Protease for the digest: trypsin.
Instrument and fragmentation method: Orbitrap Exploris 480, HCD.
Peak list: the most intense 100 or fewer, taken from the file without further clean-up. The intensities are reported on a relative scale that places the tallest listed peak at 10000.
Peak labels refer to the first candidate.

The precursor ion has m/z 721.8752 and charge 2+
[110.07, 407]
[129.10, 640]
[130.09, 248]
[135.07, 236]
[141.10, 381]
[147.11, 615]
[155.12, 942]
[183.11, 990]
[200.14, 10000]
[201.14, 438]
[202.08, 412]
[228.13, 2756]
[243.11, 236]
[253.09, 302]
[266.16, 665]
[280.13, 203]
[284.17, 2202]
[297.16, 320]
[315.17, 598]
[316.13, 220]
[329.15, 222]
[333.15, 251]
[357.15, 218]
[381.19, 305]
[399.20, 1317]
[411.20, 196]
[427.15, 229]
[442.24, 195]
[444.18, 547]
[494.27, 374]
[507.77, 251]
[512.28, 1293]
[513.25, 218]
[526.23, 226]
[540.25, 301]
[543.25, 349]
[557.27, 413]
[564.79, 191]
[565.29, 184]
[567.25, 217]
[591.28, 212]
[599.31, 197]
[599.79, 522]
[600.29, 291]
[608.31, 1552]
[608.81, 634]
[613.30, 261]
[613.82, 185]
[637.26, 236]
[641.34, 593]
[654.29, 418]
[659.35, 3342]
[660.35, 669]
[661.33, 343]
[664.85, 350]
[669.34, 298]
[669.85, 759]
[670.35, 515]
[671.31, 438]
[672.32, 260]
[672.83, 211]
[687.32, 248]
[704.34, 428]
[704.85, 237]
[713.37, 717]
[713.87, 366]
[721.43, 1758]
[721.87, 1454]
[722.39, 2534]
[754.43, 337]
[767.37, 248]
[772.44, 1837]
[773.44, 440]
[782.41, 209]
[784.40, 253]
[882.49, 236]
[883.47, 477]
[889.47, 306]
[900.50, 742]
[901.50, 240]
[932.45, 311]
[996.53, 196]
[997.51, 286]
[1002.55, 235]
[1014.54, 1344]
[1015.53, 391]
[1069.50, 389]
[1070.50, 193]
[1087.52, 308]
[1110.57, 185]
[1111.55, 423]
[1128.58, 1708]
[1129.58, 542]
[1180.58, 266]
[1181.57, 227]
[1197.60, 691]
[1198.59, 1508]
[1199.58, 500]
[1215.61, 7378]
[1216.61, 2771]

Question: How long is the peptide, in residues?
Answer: Its length is 12 residues.

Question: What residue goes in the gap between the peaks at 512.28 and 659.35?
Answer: A difference of 147.07 is observed; it matches phenylalanine (F), residue mass 147.07.

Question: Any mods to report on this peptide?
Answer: No, there is none to report.

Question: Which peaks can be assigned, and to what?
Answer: y1+ = 147.11 | y2+ = 284.17 | y3+ = 399.20 | y4+ = 512.28 | y5+ = 659.35 | y6+ = 772.44 | y7+ = 900.50 | y8+ = 1014.54 | y8++ = 507.77 | y9+ = 1128.58 | y9++ = 564.79 | y10+ = 1215.61 | y10++ = 608.31 | y11++ = 664.85 | b2+ = 228.13 | b3+ = 315.17 | b5+ = 543.25 | b6+ = 671.31 | b7+ = 784.40 | y1-H2O+ = 129.10 | y1-NH3+ = 130.09 | y2-H2O+ = 266.16 | y3-H2O+ = 381.19 | y4-H2O+ = 494.27 | y5-H2O+ = 641.34 | y6-H2O+ = 754.43 | y7-H2O+ = 882.49 | y7-NH3+ = 883.47 | y7-NH3++ = 442.24 | y8-H2O+ = 996.53 | y8-NH3+ = 997.51 | y9-H2O+ = 1110.57 | y9-NH3+ = 1111.55 | y10-H2O+ = 1197.60 | y10-NH3+ = 1198.59 | y10-NH3++ = 599.79 | b3-H2O+ = 297.16 | b4-H2O+ = 411.20 | b5-NH3+ = 526.23 | b6-NH3+ = 654.29 | b7-NH3+ = 767.37 | a2+ = 200.14 | prec++ = 721.87 | internal SN = 202.08 | internal NQ = 243.11 | internal DH = 253.09 | internal SNN = 316.13 | internal NNQ = 357.15 | internal SNNQ = 444.18 | internal FLDH = 513.25 | immonium H = 110.07 | a2+ isotope = 201.14 | y9++ isotope = 565.29 | y10-NH3++ isotope = 600.29 | y10++ isotope = 608.81 | y5+ isotope = 660.35 | b6+ isotope = 672.32 | y6+ isotope = 773.44 | y7+ isotope = 901.50 | y8+ isotope = 1015.53 | y9+ isotope = 1129.58 | y10+ isotope = 1216.61

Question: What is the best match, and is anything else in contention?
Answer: NISNNQIFLDHK
Confidence: 99%